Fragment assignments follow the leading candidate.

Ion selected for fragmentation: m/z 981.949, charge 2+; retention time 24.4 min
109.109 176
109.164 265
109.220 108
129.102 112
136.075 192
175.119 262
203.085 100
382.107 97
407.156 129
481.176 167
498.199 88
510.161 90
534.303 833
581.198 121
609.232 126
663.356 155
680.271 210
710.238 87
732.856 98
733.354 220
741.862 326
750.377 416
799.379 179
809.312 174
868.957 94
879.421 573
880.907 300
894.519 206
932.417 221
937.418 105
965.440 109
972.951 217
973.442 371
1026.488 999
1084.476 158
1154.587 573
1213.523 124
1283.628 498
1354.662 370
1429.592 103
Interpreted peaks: 175.119 -> y1 +R | 534.303 -> y4 +PVY | 750.377 -> y6 +SE | 879.421 -> y7 +E | 1026.488 -> y8 +F | 1154.587 -> y9 +K | 1283.628 -> y10 +E | 1354.662 -> y11 +A | 741.862 -> y12++ +Q | 799.379 -> y13++ +D | 880.907 -> y14++ +Y | 932.417 -> y15++ +C | 203.085 -> b2 +VC | 481.176 -> b4 +YD | 609.232 -> b5 +Q | 680.271 -> b6 +A | 809.312 -> b7 +E | 937.418 -> b8 +K | 1084.476 -> b9 +F | 1213.523 -> b10 +E | 1429.592 -> b12 +SE | 733.354 -> y6-NH3 | 732.856 -> y12-H2O++ | 972.951 -> precursor-H2O++ | 973.442 -> precursor-NH3++ | 382.107 -> int(CYD) | 407.156 -> int(YDQ) | 136.075 -> immonium Y
Peptide: VCYDQAEKFESEPVYR
Conf.: 0.99
Other contenders: nothing close
Theoretical neutral mass: 1961.8829 Da
Share of listed intensity explained: 83%
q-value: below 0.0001
Protein's organism: Akkermansia muciniphila
Residues whose order the peaks leave open: S11-E12, P13-Y15

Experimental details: The sample under study is from Akkermansia muciniphila ATCC BAA-835. Protease used: trypsin. The instrument in this experiment was Orbitrap Exploris 480; ions were fragmented by HCD.